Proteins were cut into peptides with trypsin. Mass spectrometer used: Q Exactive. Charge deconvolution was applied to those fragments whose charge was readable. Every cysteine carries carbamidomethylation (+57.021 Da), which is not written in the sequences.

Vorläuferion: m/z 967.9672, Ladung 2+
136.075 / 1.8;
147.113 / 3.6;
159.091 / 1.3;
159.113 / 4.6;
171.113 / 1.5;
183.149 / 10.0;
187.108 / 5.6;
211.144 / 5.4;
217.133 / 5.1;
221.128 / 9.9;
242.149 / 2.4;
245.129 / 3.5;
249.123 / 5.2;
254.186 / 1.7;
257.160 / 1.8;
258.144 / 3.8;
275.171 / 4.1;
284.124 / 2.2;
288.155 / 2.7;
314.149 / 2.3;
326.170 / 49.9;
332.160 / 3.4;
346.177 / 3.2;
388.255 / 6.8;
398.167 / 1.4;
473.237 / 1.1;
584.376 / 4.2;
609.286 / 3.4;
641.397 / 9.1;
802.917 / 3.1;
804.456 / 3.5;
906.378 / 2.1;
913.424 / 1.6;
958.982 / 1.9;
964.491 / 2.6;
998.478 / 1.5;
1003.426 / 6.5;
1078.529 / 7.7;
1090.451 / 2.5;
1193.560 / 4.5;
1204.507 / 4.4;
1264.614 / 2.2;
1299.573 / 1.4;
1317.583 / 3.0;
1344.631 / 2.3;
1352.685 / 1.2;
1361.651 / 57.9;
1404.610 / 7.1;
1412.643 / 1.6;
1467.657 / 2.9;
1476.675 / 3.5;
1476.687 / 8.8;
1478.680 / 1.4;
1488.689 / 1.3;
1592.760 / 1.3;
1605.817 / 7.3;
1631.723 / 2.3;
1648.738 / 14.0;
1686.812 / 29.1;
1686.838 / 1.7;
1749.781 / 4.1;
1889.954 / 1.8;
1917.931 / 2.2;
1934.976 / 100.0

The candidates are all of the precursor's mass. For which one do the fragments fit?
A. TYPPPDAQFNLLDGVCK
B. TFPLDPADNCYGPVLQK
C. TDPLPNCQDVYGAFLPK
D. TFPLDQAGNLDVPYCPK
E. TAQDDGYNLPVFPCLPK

The answer is TFPLDPADNCYGPVLQK, option B. Matched b and y fragment ions: 3 for A, 14 for B, 1 for C, 6 for D and 1 for E.

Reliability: 0.99
Matched peaks: imm(Y) (136.075) | y1 (147.113) | a2 (221.128) | b2 (249.123) | y2-18 (257.160) | y2-17 (258.144) | y2 (275.171) | int(DPA) (284.124) | int(PLD) (326.170) | b3 (346.177) | y3 (388.255) | int(PADN) (398.167) | int(FPLD) (473.237) | y5 (584.376) | int(PLDPAD) (609.286) | y6 (641.397) | y7 (804.456) | y8 (964.491) | y9 (1078.529) | y10 (1193.560) | y12-17 (1344.631) | y12 (1361.651) | y13 (1476.675) | y15 (1686.812)